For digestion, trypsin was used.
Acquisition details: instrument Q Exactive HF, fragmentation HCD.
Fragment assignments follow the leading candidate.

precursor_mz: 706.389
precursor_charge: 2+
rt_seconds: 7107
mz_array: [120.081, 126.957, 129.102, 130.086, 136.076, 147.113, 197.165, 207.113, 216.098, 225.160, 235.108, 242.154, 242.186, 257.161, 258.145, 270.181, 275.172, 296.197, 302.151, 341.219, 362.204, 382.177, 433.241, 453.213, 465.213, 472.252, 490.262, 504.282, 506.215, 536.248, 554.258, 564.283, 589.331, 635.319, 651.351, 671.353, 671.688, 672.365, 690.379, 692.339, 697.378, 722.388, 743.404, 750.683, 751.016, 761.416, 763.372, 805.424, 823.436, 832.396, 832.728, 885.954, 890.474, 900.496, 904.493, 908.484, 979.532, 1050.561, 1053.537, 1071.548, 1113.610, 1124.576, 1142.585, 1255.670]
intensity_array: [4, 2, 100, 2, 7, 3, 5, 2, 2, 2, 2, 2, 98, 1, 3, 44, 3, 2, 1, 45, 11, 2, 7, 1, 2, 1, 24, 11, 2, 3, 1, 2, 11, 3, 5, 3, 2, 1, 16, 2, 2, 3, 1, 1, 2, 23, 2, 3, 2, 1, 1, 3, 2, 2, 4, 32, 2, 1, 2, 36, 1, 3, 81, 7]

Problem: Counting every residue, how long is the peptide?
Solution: It contains 13 residues.

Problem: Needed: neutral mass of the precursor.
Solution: Take the m/z, subtract 1.00728, multiply what remains by 2, and you get 1410.763 Da.

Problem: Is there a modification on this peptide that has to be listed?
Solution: Yes, modified as follows: carbamidomethylation on the N-terminus.

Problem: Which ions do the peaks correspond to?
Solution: 147.11 -> y1 +K | 275.17 -> y2 +Q | 362.20 -> y3 +S | 433.24 -> y4 +A | 490.26 -> y5 +G | 589.33 -> y6 +V | 690.38 -> y7 +T | 761.42 -> y8 +A | 908.48 -> y9 +F | 1071.55 -> y10 +Y | 1142.59 -> y11 +A | 1255.67 -> y12 +I | 270.18 -> b2 +(cam)-VI | 341.22 -> b3 +A | 504.28 -> b4 +Y | 651.35 -> b5 +F | 722.39 -> b6 +A | 823.44 -> b7 +T | 979.53 -> b9 +VG | 1050.56 -> b10 +A | 130.09 -> y1-NH3 | 257.16 -> y2-H2O | 258.15 -> y2-NH3 | 472.25 -> y5-H2O | 672.37 -> y7-H2O | 743.40 -> y8-H2O | 890.47 -> y9-H2O | 1053.54 -> y10-H2O | 1124.58 -> y11-H2O | 805.42 -> b7-H2O | 904.49 -> b8-H2O | 129.10 -> a1 | 242.19 -> a2 | 697.38 -> precursor-H2O++ | 207.11 -> internal AY-CO | 216.10 -> internal SQ | 235.11 -> internal AY | 382.18 -> internal AYF | 453.21 -> internal AYFA | 120.08 -> F immonium | 136.08 -> Y immonium

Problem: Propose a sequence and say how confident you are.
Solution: {"(cam)-VIAYFATVGASQK": "85%"}

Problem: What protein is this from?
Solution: Myosin heavy chain, muscle (A0A8R2LWZ0), residues 193 to 205; the same sequence is also encoded elsewhere (other genes: 27).

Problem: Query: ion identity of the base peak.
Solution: Assignment for m/z 129.102: a1, i.e. the first residue (V), charge 1+, minus CO.